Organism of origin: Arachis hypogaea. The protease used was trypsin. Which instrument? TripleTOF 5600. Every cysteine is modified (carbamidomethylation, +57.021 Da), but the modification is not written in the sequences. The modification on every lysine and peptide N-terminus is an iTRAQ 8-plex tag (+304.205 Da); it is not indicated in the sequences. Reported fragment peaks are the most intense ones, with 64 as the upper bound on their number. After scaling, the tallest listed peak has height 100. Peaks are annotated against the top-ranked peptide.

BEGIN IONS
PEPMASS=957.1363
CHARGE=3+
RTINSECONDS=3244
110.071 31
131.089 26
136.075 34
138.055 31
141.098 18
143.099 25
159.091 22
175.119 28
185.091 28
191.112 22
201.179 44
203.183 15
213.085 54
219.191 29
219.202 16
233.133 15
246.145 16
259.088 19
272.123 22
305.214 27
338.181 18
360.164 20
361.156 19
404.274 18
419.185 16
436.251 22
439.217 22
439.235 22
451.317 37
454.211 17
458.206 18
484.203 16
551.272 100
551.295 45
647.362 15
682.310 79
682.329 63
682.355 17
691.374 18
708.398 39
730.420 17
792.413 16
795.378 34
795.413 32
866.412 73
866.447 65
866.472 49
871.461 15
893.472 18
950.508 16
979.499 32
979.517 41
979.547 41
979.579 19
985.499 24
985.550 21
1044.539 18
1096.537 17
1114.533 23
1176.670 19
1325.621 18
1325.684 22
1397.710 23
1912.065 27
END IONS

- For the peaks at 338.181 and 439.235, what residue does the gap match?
  The separation is 101.054, consistent with threonine (T) at residue mass 101.048.

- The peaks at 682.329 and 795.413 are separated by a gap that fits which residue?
  The spacing comes out at 113.084. That corresponds to leucine or isoleucine (L/I), residue mass 113.084.

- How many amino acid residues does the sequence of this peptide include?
  Residues: 23.

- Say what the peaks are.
  175.119 y1 +R; 338.181 y2 +Y; 439.235 y3 +T; 708.398 y6 +GLV; 871.461 y7 +Y; 985.499 y8 +N; 1114.533 y9 +E; 436.251 b1 +M; 551.272 b2 +D; 682.329 b3 +M; 795.413 b4 +I; 866.447 b5 +A; 979.517 b6 +I; 691.374 y6-NH3; 1096.537 y9-H2O; 136.075 immonium Y

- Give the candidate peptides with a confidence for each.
  1. MDMIAIPDFAAGAM(+15.99)ENYGLVTYR (99%)

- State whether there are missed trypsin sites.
  No site was missed.

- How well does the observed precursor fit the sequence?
  Taking 957.1340 as the calculated m/z, the error equals +2.4 ppm.

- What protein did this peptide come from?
  Aminopeptidase (Ahy_A08g038721, A0A445BU74), residues 260 to 282; number of other genes with the same peptide: 1.

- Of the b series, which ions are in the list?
  b1, b2, b3, b4, b5 and b6.